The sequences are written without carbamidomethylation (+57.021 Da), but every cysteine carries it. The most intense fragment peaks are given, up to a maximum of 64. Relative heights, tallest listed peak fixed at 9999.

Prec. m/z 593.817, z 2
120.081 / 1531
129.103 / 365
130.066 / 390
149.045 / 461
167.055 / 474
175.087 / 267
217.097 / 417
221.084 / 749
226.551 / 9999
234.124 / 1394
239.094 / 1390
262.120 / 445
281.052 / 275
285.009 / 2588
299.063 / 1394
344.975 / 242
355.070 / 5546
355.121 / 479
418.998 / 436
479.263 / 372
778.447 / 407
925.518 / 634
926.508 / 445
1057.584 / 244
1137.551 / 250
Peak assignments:
479.263	y4
778.447	y7
925.518	y8
262.120	b2
129.103	y1-H2O
234.124	a2
120.081	imm. F
Candidate: NFFSVINFAK [90%]
Modified residues: none
Explained intensity: 17%
Backbone bonds with an ion: 3 of 9
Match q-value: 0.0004
Order taken from the database: N1-F2, S4-I6, N7-K10

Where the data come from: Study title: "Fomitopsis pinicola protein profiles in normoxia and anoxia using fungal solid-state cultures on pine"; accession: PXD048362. The sample analysed here came from Fomitopsis pinicola. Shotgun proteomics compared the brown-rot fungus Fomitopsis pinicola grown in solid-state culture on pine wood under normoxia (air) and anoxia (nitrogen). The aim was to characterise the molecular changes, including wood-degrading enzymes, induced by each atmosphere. Proteolysis: trypsin. For these measurements the instrument was Orbitrap Exploris 480.